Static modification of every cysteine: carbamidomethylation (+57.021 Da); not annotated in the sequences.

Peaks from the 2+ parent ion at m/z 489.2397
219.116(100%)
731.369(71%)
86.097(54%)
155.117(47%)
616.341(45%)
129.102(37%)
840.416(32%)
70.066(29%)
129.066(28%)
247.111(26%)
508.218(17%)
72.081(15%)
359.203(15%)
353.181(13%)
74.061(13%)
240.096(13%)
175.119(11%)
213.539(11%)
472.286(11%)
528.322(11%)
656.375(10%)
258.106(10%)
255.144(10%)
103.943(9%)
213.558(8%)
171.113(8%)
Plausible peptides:
- M(+15.99)VDGSLSPR (confidence 99%)
PTMs: oxidation on M1
Chemical formula: C39H68N12O15S
Calculated mass: 976.4648 Da
Precursor mass error: +0.1 ppm
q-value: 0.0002
Protein: Translation elongation factor 4 (lepA, A0ACD4BAG1)
Location: 226-234
Neutral mass: 976.465 Da
Ions assigned: 175.12 (y1+), 359.20 (y3+), 472.29 (y4+), 616.34 (y6+), 731.37 (y7+), 247.11 (b2+), 255.14 (y2-NH3+), 219.12 (a2+), 70.07 (imm. P), 72.08 (imm. V), 86.10 (imm. L/I)

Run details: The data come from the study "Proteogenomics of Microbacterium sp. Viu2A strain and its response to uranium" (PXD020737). This one is from Microbacterium sp. The sample: strain: Viu2A. The proteins underwent trypsin digestion. The instrument in this experiment was Q Exactive HF.